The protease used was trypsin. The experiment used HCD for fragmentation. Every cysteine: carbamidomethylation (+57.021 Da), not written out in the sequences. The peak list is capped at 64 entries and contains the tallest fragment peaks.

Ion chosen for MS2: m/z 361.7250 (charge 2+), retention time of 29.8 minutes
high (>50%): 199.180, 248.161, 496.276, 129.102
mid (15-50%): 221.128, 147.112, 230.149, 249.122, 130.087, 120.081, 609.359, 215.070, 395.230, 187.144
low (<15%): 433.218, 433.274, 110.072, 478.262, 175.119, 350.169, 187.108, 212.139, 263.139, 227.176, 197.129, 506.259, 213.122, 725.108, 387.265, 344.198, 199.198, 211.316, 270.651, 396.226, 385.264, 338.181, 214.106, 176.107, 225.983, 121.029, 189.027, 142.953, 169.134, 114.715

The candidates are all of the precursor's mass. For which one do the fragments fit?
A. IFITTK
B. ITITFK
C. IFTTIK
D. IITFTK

D
b and y ions matched: 3 for A, 3 for B, 2 for C and 6 for D.

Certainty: near certain
Peak assignments:
120.081 → imm. F
129.102 → y1-H2O
130.087 → y1-NH3
147.112 → y1
199.180 → a2
221.128 → internal-TF-CO
227.176 → b2
230.149 → y2-H2O
248.161 → y2
249.122 → internal-TF
350.169 → internal-TFT
395.230 → y3
478.262 → y4-H2O
496.276 → y4
609.359 → y5